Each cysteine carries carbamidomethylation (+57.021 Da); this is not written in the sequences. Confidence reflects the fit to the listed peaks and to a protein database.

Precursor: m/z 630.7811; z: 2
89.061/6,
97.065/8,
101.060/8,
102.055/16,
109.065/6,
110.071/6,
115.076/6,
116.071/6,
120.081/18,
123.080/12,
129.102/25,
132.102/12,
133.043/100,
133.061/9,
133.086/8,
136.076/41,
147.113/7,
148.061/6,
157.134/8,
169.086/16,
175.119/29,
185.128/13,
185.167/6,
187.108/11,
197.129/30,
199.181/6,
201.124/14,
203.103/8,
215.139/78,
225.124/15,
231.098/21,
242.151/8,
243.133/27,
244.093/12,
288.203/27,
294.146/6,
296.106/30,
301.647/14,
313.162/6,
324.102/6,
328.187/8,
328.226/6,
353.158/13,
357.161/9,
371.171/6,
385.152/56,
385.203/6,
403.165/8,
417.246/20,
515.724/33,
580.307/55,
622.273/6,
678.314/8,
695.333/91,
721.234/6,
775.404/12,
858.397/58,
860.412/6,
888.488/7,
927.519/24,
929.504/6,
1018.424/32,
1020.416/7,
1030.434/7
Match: ELCYDYEIR
P(correct): 0.99
Close rivals: none close
Formula: C55H81N13O19S; Backbone bonds with an ion: 7 of 8; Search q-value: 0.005; From protein: Mucin-2 (Muc2, Q80Z19); Residues: 1371-1379; Organism: Mus musculus; Measured neutral mass: 1259.548 Da; Termini: one end was not made by the enzyme; Residues whose order the peaks leave open: E1-L2
Marked peaks: y1+ 175.119; y2+ 288.203; y3+ 417.246; y4+ 580.307; y5+ 695.333; y6+ 858.397; y7+ 1018.424; b2+ 243.133; b3+ 403.165; y5-NH3+ 678.314; b2-H2O+ 225.124; b3-H2O+ 385.152; a1+ 102.055; a2+ 215.139; parent-NH3++ 622.273; int CY-CO 296.106; int CY 324.102; Imm-C(cam) 133.043; Imm-Y 136.076

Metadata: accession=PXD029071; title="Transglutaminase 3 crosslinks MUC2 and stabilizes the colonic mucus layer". The origin of the sample is Mus musculus. The protease here was trypsin. Instrument: Q Exactive HF (fragmentation by HCD).